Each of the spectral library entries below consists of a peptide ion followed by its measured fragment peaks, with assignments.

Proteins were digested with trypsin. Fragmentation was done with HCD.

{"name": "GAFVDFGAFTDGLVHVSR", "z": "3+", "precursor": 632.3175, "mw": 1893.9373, "peaks": [[110.072, 75, "imm. H"], [120.081, 1000, "imm. F"], [129.067, 34, "b2"], [129.103, 64], [130.087, 26], [131.118, 15], [136.076, 63], [143.118, 62, "int GL-CO"], [147.113, 54], [157.098, 15], [159.092, 25], [171.113, 28, "int GL"], [175.120, 64, "y1"], [187.072, 16], [191.119, 20, "int AF-CO"], [201.123, 25], [205.098, 52, "int FG"], [215.104, 17, "int VD"], [219.114, 18, "int AF"], [219.150, 125, "int FV-CO"], [221.130, 19, "int FT-CO"], [231.116, 63, "int FT-H2O"], [233.166, 50], [235.109, 78, "int DF-CO"], [247.145, 28, "int FV"], [249.126, 19, "int FT"], [259.094, 16], [261.161, 19], [262.152, 57, "y2"], [263.104, 52, "int DF"], [276.135, 202, "b3"], [320.125, 123, "int DFG"], [326.172, 16], [347.211, 19, "y6-NH3^2"], [361.221, 48, "y3"], [362.172, 39, "int FVD"], [363.169, 21], [384.232, 19, "y7^2"], [391.162, 68, "int DFGA"], [441.746, 18, "y8^2"], [476.774, 25], [492.277, 32], [492.772, 19], [498.280, 121, "y4"], [538.234, 17], [565.802, 34, "y10^2"], [597.349, 82, "y5"], [618.360, 22], [629.834, 30, "y12^2"], [634.309, 46], [703.367, 18, "y13^2"], [710.439, 23, "y6"], [749.404, 49], [767.456, 142, "y7"], [815.479, 42], [853.441, 21], [882.484, 130, "y8"], [952.535, 18], [983.530, 176, "y9"], [1000.500, 17], [1092.531, 19], [1130.602, 111, "y10"], [1201.631, 23, "y11"], [1258.667, 48, "y12"]]}
P(correct): 99%